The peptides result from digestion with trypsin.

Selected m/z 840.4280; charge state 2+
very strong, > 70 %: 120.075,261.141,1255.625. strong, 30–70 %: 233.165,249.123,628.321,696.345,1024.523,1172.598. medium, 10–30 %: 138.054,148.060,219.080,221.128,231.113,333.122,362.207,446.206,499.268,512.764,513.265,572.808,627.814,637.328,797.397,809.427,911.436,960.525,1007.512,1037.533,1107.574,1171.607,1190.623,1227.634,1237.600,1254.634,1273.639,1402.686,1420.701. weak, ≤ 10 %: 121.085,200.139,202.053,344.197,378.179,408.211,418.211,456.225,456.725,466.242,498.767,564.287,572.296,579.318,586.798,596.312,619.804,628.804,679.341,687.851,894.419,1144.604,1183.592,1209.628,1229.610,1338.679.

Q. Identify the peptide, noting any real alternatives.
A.
1. AM[Oxidation]NILHTNLFTFLE - firm, 99%

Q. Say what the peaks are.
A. y1 148.060 | b2 219.080 | int(FT-CO) 221.128 | int(FT-H2O) 231.113 | int(FT) 249.123 | y2 261.141 | b3 333.122 | int(LFT-H2O) 344.197 | int(LFT) 362.207 | y3 408.211 | a4 418.211 | b4 446.206 | b8²⁺ 456.225 | int(LHTN) 466.242 | b9²⁺ 512.764 | b11-H2O²⁺ 627.814 | b6 696.345 | b7 797.397 | b8-NH3 894.419 | b8 911.436 | b9-CH4SO 960.525 | b9 1024.523 | b11-H2O 1254.634 | b11-NH3 1255.625 | b12-NH3 1402.686